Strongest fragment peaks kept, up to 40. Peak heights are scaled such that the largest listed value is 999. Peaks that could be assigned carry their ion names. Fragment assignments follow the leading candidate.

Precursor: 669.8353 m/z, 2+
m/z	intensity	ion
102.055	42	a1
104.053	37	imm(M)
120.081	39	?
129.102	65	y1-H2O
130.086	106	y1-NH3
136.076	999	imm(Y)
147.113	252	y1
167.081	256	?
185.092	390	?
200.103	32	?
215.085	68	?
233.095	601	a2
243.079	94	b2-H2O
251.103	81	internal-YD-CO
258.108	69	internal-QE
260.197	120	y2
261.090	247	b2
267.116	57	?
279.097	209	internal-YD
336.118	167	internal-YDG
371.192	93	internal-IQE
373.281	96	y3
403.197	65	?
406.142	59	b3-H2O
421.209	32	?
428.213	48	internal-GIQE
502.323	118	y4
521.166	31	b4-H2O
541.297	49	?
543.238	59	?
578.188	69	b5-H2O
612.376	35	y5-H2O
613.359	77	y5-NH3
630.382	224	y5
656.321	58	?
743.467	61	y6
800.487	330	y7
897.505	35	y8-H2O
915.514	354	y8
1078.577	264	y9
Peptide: EMYDGIQELIK (99%)
Error: +1.7 ppm | Matched intensity: 82% | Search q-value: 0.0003 | Protein: arginine kinase (PSYICH_LOCUS4145, A0A9P0CNS8) | Order not shown by the fragments: E1-M2

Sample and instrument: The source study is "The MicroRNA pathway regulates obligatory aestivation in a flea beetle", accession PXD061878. Species: Psylliodes chrysocephalus. Experimental condition: material: whole body, adult females (pool of 4). The protein sample was treated with trypsin for digestion. MS/MS on Q Exactive, fragmentation by HCD.